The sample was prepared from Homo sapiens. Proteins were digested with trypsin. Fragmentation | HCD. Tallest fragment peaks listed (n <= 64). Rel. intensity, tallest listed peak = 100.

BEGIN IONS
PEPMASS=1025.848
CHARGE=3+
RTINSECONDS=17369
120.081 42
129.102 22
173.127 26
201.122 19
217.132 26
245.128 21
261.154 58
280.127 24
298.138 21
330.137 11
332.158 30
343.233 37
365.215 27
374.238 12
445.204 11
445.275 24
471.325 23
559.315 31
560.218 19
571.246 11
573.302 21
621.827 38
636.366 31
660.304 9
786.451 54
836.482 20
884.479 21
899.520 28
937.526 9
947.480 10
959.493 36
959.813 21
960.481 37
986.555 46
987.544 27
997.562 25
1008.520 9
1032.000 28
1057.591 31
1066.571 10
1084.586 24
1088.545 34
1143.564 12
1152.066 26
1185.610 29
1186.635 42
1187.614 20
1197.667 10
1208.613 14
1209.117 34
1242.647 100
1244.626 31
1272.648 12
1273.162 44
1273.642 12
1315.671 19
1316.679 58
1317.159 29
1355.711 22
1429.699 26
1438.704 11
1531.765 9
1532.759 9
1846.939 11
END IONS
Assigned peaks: y11 at 1242.647, immonium F at 120.081, y11++ at 621.827, y3 at 343.233, y21++ 13C at 1209.117, SPF internal at 332.158, y10 at 1185.610, y20++ at 1152.066, y26-NH3++ at 1429.699, b3-H2O at 280.127, y4 at 471.325, y12 at 1355.711, y1-H2O at 129.102, b3 at 298.138, PFSGAL internal at 573.302, y21++ at 1208.613, y23++ at 1272.648, y20-NH3++ at 1143.564, b6-H2O at 571.246, b4 at 445.204, b7 at 660.304
Call: (+42.01)-ASPFSGALQLTDLDDFIGPSQEC(+57.02)IKPVK [fairly high, 90%]
Mods: acetylation on the N-terminus and carbamidomethylation on C23
Theoretical neutral mass: 3074.5271 Da
Taxon: Homo sapiens
Precursor neutral mass: 3074.522 Da